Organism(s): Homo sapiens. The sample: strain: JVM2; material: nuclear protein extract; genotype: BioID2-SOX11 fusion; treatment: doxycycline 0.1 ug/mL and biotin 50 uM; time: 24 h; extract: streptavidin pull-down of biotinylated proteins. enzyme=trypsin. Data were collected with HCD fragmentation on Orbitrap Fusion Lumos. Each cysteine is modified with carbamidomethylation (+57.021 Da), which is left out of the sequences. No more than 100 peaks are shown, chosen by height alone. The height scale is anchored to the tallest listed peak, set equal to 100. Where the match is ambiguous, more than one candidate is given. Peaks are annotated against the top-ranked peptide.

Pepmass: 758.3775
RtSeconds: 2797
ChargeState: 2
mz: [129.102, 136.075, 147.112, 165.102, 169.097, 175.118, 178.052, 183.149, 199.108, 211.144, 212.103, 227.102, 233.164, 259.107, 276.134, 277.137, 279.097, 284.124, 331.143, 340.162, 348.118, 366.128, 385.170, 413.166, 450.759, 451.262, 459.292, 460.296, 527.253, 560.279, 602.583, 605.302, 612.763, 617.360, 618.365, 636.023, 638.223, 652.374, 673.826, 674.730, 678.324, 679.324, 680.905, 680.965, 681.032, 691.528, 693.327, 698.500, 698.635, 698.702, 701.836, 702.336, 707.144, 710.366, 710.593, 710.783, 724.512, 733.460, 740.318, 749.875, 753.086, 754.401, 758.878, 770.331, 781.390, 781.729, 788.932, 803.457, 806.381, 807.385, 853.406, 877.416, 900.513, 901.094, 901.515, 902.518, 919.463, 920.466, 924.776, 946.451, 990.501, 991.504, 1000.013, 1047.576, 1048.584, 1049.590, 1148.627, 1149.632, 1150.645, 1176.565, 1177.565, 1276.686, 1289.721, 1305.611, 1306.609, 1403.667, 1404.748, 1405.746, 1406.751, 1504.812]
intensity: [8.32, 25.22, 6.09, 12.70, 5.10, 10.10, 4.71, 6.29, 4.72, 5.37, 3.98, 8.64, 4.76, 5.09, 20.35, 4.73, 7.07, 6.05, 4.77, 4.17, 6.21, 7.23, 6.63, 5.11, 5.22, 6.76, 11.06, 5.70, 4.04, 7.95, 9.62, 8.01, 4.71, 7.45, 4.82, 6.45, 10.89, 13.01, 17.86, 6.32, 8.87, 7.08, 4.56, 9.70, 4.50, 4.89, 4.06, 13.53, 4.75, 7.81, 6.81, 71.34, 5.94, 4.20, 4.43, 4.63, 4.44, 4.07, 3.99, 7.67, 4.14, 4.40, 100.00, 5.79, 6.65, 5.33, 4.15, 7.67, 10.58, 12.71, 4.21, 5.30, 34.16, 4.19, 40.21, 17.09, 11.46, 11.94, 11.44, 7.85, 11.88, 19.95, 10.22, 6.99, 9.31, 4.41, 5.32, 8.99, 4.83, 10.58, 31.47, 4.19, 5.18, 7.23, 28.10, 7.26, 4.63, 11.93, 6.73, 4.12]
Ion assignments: y1 (175.118) | y5 (678.324) | y6 (806.381) | y7 (919.463) | y8 (990.501) | y9 2+ (560.279) | y10 (1176.565) | y11 (1305.611) | y12 2+ (701.836) | b2 (211.144) | b7 (710.366) | y12-NH3 2+ (693.327) | a2 (183.149) | y5 iso1 (679.324) | y7 iso1 (920.466)
Proposed peptides: {"LPEGEALQCLTER": "90%"}
PTMs: only the fixed ones | Intensity explained: 12% | Backbone bonds with an ion: 9 of 12 | Observed mass: 1514.740 Da | Residues whose order the peaks leave open: C9-E12
Likely co-fragmented peptide: FQYCVAVGAQTFPSVSAPSKK (3+, m/z 758.05): y1 (147.112) | b2 (276.134) | y4 (459.292) | y6 (617.360) | y8 (803.457) | y9 (900.513) | y10 (1047.576) | y11 (1148.627) | y12 (1276.686) | y14 (1404.748)